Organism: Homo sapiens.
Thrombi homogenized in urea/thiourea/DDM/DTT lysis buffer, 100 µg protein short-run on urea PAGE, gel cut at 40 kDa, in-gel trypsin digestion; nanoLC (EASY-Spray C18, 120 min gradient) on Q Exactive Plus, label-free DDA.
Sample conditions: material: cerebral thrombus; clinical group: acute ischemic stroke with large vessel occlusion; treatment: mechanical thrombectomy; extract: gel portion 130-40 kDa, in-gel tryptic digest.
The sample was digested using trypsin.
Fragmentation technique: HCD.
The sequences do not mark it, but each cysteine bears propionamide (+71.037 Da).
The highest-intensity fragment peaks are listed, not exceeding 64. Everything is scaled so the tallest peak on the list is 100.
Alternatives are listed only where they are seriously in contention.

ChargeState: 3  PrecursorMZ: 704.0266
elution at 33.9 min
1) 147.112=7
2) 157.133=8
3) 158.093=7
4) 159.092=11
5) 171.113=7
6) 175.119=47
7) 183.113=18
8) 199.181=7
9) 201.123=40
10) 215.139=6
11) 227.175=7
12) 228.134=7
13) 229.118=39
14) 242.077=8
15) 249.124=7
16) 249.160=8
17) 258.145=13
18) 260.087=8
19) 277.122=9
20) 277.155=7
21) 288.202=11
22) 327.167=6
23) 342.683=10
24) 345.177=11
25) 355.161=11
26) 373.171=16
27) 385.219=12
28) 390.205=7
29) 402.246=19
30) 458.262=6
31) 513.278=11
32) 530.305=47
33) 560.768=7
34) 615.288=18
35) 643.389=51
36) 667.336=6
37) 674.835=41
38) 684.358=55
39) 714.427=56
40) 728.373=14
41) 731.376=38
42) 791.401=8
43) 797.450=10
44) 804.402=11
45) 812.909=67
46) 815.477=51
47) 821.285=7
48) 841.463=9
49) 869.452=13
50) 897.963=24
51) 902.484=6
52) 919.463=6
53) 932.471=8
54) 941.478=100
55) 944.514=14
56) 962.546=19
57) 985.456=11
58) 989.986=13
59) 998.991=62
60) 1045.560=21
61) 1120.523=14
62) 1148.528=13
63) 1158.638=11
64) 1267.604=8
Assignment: no reliable match
Neutral mass: 2109.058 Da